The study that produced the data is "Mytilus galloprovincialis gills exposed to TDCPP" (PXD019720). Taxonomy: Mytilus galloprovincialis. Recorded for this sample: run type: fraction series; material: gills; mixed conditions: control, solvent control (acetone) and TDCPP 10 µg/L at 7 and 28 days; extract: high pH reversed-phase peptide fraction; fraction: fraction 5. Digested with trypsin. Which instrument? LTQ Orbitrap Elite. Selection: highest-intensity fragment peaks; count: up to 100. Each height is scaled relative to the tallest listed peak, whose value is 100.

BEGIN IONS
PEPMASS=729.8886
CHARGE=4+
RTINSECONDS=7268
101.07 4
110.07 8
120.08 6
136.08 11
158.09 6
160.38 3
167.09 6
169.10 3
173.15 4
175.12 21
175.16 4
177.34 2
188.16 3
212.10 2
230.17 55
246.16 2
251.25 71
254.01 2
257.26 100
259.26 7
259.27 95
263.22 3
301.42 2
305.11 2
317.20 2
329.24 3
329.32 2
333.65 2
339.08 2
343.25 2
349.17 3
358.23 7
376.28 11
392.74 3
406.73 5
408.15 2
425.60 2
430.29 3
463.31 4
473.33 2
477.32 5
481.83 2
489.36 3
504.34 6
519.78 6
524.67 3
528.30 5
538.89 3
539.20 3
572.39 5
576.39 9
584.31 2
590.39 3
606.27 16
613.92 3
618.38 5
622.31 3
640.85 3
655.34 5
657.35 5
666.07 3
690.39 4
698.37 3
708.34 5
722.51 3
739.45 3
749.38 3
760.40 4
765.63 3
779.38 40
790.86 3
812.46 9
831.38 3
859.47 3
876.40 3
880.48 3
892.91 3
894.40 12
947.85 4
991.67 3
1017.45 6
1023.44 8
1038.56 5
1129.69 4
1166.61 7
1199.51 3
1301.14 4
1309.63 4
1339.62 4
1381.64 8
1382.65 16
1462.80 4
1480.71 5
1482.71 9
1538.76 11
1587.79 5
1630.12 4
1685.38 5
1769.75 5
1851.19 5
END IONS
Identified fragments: 175.12 [y1 +R], 246.16 [y2 +A], 708.34 [y6], 779.38 [y7 +A], 894.40 [y8 +D], 1023.44 [y9 +E], 1538.76 [y12 +TGK[TMT6plex]], 584.31 [y14 3+ +LV], 358.23 [b1 +[TMT6plex]-Q], 618.38 [b3 +LF], 812.46 [b4 +H[Carbamidomethyl]], 406.73 [b4 2+], 1038.56 [b6 +PE], 519.78 [b6 2+], 1166.61 [b7 +Q], 158.09 [y1-NH3], 876.40 [y8-H2O], 760.40 [b11-NH3 2+], 590.39 [a3], 101.07 [Q immonium], 110.07 [H immonium], 120.08 [F immonium], 136.08 [Y immonium], 230.17 [whole tag]
ID: [TMT6plex]-QLFH[Carbamidomethyl]PEQLVTGK[TMT6plex]EDAANNYAR
Estimated probability: 90%
Explained intensity: 30% | Backbone bonds with an ion: 12 of 20 | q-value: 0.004 | Measured neutral mass: 2915.525 Da